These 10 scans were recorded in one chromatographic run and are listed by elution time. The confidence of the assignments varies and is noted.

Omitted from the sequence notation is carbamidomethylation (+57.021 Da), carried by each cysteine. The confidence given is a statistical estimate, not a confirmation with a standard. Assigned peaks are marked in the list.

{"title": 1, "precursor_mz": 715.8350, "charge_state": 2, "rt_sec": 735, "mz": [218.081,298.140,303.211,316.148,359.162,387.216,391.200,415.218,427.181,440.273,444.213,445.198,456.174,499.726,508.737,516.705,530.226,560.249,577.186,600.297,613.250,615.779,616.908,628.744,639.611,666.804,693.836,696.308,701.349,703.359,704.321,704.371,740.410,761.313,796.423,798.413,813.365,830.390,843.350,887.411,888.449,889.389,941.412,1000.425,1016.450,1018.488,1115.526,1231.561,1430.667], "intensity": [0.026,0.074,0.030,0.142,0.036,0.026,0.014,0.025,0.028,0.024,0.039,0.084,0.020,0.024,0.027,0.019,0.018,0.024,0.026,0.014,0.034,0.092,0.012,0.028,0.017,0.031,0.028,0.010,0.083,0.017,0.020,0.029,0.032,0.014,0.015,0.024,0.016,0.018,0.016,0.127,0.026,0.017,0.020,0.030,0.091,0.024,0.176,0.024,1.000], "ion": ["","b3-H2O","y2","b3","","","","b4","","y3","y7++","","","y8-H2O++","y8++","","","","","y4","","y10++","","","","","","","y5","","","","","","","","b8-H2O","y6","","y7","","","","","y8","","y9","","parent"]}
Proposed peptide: VTDVEGETCHKR
Est. probability: 99%
Other contenders: none
Elemental formula: C57H95N19O22S
Calculated mass: 1429.6620 Da
Error: -4.6 ppm
Backbone bonds with an ion: 9 of 11
Protein: Two-component response regulator (CCNA_02783, A0A0H3CD37)

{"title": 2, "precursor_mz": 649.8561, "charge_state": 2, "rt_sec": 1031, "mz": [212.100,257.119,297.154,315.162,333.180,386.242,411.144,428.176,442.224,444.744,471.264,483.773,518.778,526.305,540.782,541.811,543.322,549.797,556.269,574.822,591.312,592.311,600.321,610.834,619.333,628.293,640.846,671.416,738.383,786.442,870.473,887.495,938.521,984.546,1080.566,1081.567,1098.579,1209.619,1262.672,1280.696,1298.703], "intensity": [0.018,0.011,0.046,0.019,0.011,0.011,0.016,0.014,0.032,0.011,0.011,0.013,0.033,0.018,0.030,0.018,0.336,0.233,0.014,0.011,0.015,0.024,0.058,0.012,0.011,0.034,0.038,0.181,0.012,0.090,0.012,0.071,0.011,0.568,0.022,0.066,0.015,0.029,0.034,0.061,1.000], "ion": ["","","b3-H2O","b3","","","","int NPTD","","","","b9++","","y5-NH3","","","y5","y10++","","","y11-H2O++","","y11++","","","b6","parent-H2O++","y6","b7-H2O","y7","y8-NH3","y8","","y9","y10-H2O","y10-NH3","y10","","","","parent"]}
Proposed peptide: VTNPTDKPITGR
Est. probability: 99%
Other contenders: none
Elemental formula: C55H95N17O19
Calculated mass: 1297.6990 Da
Error: -1.1 ppm
Backbone bonds with an ion: 8 of 11
Protein: Cytochrome c oxidase assembly protein CtaG (ctaG, A0A0H3CBS6)

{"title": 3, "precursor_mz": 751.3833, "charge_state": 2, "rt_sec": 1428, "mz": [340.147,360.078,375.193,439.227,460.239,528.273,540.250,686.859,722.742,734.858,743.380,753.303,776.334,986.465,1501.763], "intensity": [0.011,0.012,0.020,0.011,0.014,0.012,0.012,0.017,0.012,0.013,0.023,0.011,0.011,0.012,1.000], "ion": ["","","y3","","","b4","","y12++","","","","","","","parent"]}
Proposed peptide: ERLEANLTAEEAR
Est. probability: 90%
Other contenders: none
Elemental formula: C61H104N20O24
Calculated mass: 1500.7532 Da
Error: -0.8 ppm
Backbone bonds with an ion: 3 of 12
Protein: Peptide methionine sulfoxide reductase MsrB (msrB, B8GY23)

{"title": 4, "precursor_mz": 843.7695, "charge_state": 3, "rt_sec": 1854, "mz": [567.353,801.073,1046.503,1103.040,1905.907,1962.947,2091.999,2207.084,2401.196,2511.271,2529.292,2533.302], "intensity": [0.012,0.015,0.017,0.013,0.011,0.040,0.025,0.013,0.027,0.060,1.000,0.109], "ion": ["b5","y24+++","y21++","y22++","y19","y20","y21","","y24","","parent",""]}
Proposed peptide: KPVLEGASGSACEGMLSGRPTVVAR
Est. probability: 60%
Other contenders: none

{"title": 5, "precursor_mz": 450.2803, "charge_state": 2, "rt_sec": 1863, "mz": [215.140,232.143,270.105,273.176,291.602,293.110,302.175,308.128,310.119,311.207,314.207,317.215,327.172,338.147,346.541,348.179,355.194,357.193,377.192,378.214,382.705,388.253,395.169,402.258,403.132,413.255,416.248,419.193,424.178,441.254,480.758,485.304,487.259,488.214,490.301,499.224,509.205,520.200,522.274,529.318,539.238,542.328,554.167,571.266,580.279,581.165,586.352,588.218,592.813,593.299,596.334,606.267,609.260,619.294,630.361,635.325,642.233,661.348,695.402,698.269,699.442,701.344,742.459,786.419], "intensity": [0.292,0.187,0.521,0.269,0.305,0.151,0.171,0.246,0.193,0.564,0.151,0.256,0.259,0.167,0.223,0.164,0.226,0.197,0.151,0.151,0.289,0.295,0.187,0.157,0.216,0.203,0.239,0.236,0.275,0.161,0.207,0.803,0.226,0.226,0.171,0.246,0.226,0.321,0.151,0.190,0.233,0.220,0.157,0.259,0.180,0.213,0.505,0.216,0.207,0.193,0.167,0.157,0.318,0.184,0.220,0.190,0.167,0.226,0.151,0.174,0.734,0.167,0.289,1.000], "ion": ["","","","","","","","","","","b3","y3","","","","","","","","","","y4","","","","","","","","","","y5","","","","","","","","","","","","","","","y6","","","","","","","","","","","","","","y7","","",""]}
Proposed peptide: SLITPAGIK
Est. probability: 99%
Other contenders: none
Elemental formula: C41H74N10O12
Calculated mass: 898.5488 Da
Error: -3.0 ppm
Backbone bonds with an ion: 5 of 8
Protein: Beta-lactamase class C family protein (CCNA_00255, A0A0H3C4U3)

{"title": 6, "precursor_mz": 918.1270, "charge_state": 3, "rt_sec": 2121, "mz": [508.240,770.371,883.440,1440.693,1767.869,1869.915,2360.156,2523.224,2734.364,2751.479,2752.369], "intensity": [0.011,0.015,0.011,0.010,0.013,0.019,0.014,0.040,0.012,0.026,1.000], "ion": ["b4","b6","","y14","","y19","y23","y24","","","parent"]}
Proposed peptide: TKYDYVITTGGIGPTHDDITADSIAK
Est. probability: 60%
Other contenders: none

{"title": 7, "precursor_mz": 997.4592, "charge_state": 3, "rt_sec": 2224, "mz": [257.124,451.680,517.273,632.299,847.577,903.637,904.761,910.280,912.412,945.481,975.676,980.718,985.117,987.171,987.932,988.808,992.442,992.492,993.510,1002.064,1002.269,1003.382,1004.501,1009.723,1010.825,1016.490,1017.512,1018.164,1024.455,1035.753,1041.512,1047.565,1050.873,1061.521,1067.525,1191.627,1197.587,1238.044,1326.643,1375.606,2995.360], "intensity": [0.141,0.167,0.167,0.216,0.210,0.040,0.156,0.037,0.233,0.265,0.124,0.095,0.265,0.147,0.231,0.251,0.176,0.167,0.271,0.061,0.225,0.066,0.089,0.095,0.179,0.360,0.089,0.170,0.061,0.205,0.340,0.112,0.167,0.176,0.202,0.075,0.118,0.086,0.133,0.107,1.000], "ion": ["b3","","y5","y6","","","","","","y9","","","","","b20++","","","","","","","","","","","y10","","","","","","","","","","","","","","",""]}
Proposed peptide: ANAPSCGHDHHNHGVAGAALAAELDAAEAR
Est. probability: 60%
Other contenders: none

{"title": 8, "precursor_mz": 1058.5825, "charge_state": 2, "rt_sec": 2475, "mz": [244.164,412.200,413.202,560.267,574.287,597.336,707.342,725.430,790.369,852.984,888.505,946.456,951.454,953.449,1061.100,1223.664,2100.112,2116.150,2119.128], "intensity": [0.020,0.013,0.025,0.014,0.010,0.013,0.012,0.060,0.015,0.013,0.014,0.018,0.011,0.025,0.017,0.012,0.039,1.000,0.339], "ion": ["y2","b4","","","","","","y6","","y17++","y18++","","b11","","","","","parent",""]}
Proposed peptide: GPWAGPVSAGAVILDPDRIPK
Est. probability: 90%
Other contenders: none
Elemental formula: C97H154N26O27
Calculated mass: 2115.1477 Da
Error: +1.3 ppm
Backbone bonds with an ion: 5 of 20
Protein: Ribonuclease HII (rnhB, B8GZ34)

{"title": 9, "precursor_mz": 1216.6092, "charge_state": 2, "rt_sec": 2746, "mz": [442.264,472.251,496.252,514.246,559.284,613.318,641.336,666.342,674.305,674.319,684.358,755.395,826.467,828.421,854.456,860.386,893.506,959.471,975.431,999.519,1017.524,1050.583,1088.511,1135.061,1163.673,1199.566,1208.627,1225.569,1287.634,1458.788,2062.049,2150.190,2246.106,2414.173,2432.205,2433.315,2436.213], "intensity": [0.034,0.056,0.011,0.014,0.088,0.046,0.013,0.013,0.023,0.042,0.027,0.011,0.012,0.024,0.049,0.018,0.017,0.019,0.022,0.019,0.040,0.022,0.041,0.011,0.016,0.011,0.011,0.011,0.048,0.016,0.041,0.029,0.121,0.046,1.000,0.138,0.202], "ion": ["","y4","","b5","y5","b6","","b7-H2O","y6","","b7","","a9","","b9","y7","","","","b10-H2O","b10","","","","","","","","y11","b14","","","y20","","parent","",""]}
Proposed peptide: VSPETVAGLYQSILNWDSPAER
Est. probability: 99%
Other contenders: none
Elemental formula: C108H166N28O36
Calculated mass: 2431.2020 Da
Error: +0.8 ppm
Backbone bonds with an ion: 12 of 21
Protein: Uncharacterized protein (CCNA_00594, A0A0H3C660)
Likely co-fragmented peptide: GVQPLLDAVVDYLPSPVDIPPTK/2 at m/z 1217.17, with 442.264 (y4); 893.506 (b9); 1050.583 (y10); 1163.673 (y11)

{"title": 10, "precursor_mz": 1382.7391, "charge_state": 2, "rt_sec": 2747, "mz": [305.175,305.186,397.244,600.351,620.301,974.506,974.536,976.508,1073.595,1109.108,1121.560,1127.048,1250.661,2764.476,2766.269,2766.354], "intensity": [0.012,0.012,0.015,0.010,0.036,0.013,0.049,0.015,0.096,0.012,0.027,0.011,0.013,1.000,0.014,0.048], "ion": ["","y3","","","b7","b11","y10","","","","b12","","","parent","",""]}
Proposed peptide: VTSGGFAPSLGFPIAIGFAPPAYAAVGTK
Est. probability: 60%
Other contenders: none

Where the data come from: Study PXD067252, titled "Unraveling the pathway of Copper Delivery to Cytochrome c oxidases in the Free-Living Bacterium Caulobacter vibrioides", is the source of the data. Taxonomy: Caulobacter vibrioides NA1000. Sample conditions: strain: NA1000; material: whole cells. Digestion protease: trypsin. Instrument of acquisition: timsTOF Pro.